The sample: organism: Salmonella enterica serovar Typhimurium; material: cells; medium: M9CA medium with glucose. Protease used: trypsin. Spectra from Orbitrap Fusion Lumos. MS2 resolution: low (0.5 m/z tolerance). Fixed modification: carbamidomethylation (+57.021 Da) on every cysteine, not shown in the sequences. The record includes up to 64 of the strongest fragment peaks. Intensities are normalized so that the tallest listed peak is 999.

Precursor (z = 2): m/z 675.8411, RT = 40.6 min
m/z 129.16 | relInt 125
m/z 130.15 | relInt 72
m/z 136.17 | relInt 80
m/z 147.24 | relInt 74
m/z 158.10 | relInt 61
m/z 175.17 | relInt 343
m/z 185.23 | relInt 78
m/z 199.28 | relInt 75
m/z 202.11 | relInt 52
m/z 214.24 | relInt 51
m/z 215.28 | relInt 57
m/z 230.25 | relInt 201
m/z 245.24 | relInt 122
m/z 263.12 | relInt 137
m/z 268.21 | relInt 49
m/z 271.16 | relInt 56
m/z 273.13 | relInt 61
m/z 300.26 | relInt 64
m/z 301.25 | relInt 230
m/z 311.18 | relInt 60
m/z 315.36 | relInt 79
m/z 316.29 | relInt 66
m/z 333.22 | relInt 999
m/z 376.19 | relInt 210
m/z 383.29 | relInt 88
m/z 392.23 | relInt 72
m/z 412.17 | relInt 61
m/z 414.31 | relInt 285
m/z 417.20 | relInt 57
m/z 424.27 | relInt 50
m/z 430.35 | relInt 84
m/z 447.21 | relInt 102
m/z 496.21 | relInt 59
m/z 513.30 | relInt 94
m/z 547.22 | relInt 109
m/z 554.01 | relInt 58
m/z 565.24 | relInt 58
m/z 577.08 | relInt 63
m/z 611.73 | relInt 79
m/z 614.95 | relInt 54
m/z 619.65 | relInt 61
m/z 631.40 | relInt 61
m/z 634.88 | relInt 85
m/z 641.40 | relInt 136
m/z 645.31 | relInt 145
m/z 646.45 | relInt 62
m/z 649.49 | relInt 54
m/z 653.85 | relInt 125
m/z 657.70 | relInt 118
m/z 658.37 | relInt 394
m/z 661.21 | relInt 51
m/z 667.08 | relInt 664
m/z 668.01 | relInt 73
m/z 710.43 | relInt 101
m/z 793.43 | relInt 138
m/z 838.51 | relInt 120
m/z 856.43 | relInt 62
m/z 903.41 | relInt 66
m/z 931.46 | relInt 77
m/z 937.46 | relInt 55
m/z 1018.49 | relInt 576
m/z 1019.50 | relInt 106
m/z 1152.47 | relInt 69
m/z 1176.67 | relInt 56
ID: (ac)-RGGTVQYVDASR
P(correct): 80%
Explained peaks:
- 333.22: y3
- 667.08: precursor-18(2+)
- 1018.49: b9
- 175.17: y1
- 414.31: b4
- 641.40: b6
- 245.24: y2-17
- 838.51: y7
- 547.22: y5
- 1019.50: b9 isotope
- 710.43: y6
- 513.30: b5
- 136.17: imm Y
- 199.28: b1
- 903.41: b8
- 158.10: y1-17
- 496.21: b5-17
- 1176.67: b11
- 937.46: y8